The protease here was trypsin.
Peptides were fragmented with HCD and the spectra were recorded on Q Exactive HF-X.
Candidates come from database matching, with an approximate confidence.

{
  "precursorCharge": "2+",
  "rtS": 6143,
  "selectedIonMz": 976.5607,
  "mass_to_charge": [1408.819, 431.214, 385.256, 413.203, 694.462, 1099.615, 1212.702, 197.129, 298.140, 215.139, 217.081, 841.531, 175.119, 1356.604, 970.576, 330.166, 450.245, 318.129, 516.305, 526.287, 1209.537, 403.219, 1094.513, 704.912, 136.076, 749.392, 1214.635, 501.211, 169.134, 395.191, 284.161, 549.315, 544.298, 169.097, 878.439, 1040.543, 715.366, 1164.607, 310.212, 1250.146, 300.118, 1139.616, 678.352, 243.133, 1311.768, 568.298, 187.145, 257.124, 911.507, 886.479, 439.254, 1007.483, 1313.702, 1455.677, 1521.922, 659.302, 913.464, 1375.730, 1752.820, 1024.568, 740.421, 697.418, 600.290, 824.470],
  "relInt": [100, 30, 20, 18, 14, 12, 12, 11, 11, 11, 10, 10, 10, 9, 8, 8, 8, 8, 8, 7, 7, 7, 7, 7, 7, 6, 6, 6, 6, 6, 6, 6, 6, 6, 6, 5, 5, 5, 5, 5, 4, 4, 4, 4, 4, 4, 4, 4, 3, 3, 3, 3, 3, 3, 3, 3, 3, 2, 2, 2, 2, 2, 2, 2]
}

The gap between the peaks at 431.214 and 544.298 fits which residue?
They sit 113.084 apart, and that matches leucine or isoleucine (L/I) (residue mass 113.084).

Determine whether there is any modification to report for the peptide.
None to report.

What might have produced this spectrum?
#1 LTSEIPVLEEFPLVPIR	confident

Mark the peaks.
  175.119 y1
  385.256 y3
  694.462 y6
  841.531 y7
  970.576 y8
  1099.615 y9
  1212.702 y10
  1311.768 y11
  1408.819 y12
  704.912 y12(2+)
  215.139 b2
  431.214 b4
  544.298 b5
  740.421 b7
  911.507 y16-NH3(2+)
  197.129 b2-H2O
  284.161 b3-H2O
  413.203 b4-H2O
  526.287 b5-H2O
  187.145 a2
  403.219 a4
  516.305 a5
  217.081 int. SE
  243.133 int. EI
  300.118 int. TSE-H2O
  310.212 int. IPV
  318.129 int. TSE
  330.166 int. SEI
  439.254 int. EIPV
  568.298 int. PVLEE
  715.366 int. PVLEEF